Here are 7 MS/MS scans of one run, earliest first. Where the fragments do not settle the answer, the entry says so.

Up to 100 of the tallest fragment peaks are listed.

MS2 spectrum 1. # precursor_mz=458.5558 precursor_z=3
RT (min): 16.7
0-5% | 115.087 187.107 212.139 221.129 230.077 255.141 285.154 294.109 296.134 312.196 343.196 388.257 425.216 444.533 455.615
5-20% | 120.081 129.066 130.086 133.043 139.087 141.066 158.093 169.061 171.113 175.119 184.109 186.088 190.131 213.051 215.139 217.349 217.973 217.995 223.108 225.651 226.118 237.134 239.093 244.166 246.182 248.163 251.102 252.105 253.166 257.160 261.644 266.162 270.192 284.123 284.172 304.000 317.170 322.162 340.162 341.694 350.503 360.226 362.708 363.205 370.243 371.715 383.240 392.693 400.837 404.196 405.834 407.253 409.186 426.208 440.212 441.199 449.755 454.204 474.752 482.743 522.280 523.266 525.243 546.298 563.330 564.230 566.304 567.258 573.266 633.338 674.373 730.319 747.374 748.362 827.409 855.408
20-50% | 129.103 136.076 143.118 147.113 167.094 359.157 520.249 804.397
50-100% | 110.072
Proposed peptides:
- (cam)-GPQNATDSYVHK - moderate, 75%
Neutral mass: 1372.646 Da
Fragment annotation: 110.072 = imm H; 129.103 = y(1)-H2O; 147.113 = y(1); 136.076 = imm Y; 130.086 = y(1)-NH3; 748.362 = y(6); 525.243 = b(5); 284.172 = y(2); 454.204 = b(4); 266.162 = y(2)-H2O; 383.240 = y(3); 633.338 = y(5); 340.162 = b(3); 573.266 = y(10)-NH3++; 317.170 = y(5)++; 546.298 = y(4); 426.208 = a(4); 184.109 = a(2)

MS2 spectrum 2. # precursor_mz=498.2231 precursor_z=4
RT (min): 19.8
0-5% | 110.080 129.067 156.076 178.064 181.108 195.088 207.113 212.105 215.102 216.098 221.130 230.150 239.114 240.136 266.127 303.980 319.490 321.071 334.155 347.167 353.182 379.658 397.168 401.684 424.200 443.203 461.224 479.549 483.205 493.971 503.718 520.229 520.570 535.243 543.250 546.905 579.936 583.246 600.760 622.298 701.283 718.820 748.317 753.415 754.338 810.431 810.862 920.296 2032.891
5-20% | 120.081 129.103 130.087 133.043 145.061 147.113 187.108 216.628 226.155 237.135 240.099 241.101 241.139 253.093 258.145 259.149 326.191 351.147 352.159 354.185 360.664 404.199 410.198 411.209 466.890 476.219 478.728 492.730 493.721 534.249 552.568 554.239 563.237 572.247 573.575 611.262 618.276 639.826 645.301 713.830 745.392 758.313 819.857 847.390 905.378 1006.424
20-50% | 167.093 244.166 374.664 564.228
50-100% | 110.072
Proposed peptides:
- HDVMAH(cam)VHTFGHC(cam)C(cam)PK - strong, 90%
Precursor error: +3.8 ppm; Neutral mass: 1988.863 Da
Fragment annotation: 110.072 = imm H; 374.664 = b(6)++; 167.093 = GH-CO internal; 564.228 = y(4); 244.166 = y(2); 253.093 = b(2); 129.103 = y(1)-H2O; 351.147 = y(5)++; 120.081 = imm F; 187.108 = DV-CO internal; 554.239 = b(5); 645.301 = b(11)++; 758.313 = y(6); 563.237 = y(9)-H2O++; 492.730 = b(8)++; 572.247 = y(9)++; 534.249 = b(9)-H2O++; 352.159 = b(3); 147.113 = y(1); 493.721 = parent-H2O++++; 819.857 = y(13)++; 404.199 = y(3); 1006.424 = y(8); 237.135 = VH internal; 476.219 = b(12)+++; 905.378 = y(7); 133.043 = imm C(cam); 130.087 = y(1)-NH3; 226.155 = y(2)-H2O; 618.276 = y(15)+++; 713.830 = b(12)++; 847.390 = b(7); 579.936 = y(14)+++; 754.338 = y(12)++; 701.283 = y(5); 195.088 = GH internal; 503.718 = y(8)++; 443.203 = HTFG internal; 379.658 = y(6)++; 483.205 = b(4); 493.971 = parent-NH3++++; 424.200 = b(7)++; 748.317 = b(6); 266.127 = AH(cam) internal; 239.114 = HT internal; 543.250 = b(9)++; 718.820 = y(11)++; 546.905 = y(13)+++; 334.155 = b(3)-H2O; 321.071 = C(cam)C(cam) internal; 215.102 = DV internal; 479.549 = y(11)+++; 810.862 = y(13)-H2O++; 397.168 = MAH(cam) internal

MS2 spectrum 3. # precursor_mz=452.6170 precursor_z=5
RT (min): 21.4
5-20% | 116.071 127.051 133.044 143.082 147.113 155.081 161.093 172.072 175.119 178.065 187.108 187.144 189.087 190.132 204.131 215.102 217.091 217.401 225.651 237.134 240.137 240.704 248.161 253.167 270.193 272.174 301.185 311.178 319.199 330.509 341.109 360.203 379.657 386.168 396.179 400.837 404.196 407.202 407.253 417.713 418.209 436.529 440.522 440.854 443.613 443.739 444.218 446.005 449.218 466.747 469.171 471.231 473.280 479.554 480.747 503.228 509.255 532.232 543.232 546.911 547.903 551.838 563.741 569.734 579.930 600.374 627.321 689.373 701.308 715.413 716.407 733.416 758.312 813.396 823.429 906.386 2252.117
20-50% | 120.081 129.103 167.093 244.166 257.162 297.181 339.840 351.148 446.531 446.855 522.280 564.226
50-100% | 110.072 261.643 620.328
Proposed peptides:
- LRHDVMAH(cam)VHTFGHC(cam)C(cam)PK - weak, 40%
- LRHDVMAHVH(cam)TFGHC(cam)C(cam)PK - very weak, 35%
Positional isomers that this scan does not fully resolve.
Neutral mass: 2258.049 Da
Fragment annotation for the first candidate: 110.072 = imm H; 261.643 = b(4)++; 129.103 = y(1)-H2O; 522.280 = b(4); 244.166 = y(2); 564.226 = y(4); 120.081 = imm F; 339.840 = b(8)+++; 351.148 = y(5)++; 204.131 = b(3)++; 503.228 = y(12)+++; 311.178 = b(5)++; 147.113 = y(1); 546.911 = y(13)+++; 509.255 = b(8)++; 758.312 = y(6); 823.429 = b(7); 237.134 = VH internal; 270.193 = b(2); 133.044 = imm C(cam); 379.657 = y(6)++; 187.108 = DV-CO internal; 253.167 = b(2)-NH3; 404.196 = y(3); 407.253 = b(3); 563.741 = y(9)-NH3++; 579.930 = y(14)+++; 627.321 = b(10)++; 215.102 = DV internal; 479.554 = y(11)+++; 449.218 = parent-NH3^5

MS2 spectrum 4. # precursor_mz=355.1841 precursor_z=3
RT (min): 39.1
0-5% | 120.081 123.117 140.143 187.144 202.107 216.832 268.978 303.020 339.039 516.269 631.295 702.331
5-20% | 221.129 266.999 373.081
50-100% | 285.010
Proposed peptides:
- ITFADFH(cam)R - very weak, 35%
Neutral mass: 1062.530 Da
Fragment annotation: 702.331 = y(5); 120.081 = imm F; 631.295 = y(4); 516.269 = y(3); 187.144 = a(2)

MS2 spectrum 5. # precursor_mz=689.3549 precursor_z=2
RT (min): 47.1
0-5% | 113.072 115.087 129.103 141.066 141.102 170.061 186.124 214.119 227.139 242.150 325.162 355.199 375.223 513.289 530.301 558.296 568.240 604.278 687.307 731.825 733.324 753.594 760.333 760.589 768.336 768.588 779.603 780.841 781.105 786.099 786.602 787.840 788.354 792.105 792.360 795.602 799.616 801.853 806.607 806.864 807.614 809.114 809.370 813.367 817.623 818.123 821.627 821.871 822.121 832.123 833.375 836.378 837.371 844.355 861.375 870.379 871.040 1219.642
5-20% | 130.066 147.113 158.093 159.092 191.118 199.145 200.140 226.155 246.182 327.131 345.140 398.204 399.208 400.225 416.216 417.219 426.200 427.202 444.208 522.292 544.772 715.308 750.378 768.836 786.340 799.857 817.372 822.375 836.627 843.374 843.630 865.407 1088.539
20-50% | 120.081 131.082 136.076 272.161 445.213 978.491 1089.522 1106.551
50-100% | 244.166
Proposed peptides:
- (cam)-TLQLDNNFEVK - moderate, 75%
Neutral mass: 1376.695 Da
Fragment annotation: 244.166 = a(2); 120.081 = imm F; 1106.551 = y(9); 978.491 = y(8); 272.161 = b(2); 1089.522 = y(9)-NH3; 131.082 = a(1); 865.407 = y(7); 750.378 = y(6); 1088.539 = y(9)-H2O; 246.182 = y(2); 147.113 = y(1); 522.292 = y(4); 544.772 = y(9)-H2O++; 242.150 = LQ internal; 129.103 = y(1)-H2O; 375.223 = y(3); 1219.642 = y(10)

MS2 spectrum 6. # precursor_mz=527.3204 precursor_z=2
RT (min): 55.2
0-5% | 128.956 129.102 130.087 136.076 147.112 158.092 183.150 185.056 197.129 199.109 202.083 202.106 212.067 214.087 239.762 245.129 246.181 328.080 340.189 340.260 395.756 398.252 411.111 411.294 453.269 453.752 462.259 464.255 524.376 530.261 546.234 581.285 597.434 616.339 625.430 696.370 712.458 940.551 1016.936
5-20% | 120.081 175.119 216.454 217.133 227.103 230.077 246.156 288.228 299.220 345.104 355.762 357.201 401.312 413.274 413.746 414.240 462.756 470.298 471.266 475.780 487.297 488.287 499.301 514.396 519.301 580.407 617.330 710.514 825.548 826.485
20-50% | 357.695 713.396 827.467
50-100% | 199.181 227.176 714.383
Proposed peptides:
- LILPELQ(deam)AR - very strong, 98%
Precursor error: +3.1 ppm; Neutral mass: 1052.626 Da
Fragment annotation: 714.383 = y(6); 199.181 = a(2); 227.176 = b(2); 357.695 = y(6)++; 827.467 = y(7); 488.287 = y(4); 414.240 = y(7)++; 617.330 = y(5); 246.156 = y(2); 471.266 = y(4)-NH3; 175.119 = y(1); 227.103 = PE internal; 462.259 = y(8)-NH3++; 199.109 = PE-CO internal; 696.370 = y(6)-H2O; 940.551 = y(8); 340.189 = LPE internal; 340.260 = b(3); 158.092 = y(1)-NH3

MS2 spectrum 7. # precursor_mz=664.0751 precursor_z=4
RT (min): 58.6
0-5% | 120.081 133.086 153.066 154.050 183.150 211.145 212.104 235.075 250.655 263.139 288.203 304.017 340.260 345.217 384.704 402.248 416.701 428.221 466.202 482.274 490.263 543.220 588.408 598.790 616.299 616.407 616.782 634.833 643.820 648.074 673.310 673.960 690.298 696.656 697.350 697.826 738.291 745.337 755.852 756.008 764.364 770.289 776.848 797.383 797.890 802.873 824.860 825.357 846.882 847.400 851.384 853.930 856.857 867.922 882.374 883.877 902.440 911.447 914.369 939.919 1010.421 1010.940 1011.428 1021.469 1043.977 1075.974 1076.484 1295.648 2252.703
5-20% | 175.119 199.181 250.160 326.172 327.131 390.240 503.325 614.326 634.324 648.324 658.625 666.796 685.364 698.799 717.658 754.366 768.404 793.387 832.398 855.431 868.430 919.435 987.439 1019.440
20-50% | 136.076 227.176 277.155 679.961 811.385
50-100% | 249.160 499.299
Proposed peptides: unidentified
Neutral mass: 2652.271 Da

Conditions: Source species: Homo sapiens. The protease here was trypsin. Fragment spectra were generated by HCD and measured on Q Exactive.